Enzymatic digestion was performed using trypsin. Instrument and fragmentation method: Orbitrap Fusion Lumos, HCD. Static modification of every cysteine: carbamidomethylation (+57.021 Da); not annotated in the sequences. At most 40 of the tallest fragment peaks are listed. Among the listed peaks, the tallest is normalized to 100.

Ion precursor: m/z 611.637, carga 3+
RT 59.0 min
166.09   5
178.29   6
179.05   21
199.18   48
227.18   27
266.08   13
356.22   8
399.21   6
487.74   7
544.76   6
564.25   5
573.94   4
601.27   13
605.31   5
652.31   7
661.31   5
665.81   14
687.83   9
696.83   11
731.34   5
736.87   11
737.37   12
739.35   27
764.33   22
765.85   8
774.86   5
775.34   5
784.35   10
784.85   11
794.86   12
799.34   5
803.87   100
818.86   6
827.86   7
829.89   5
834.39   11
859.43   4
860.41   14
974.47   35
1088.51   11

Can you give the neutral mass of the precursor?
By the relation M = (m/z − 1.00728) × 3, M is 1831.889 Da.

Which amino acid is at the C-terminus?
Arginine, R.

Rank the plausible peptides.
IIEFNQNPLYSDHSR
Confidence: 99%

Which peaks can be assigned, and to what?
803.87 [y13++]; 199.18 [a2]; 974.47 [y8]; 739.35 [y12++]; 227.18 [b2]; 764.33 [y6]; 860.41 [y14++]; 665.81 [y11++]; 601.27 [y5]; 794.86 [y13-H2O++]; 1088.51 [y9]; 356.22 [b3]; 487.74 [y8++]; 399.21 [y3]; 544.76 [y9++]; 829.89 [b14++]; 573.94 [y14+++]; 859.43 [b7]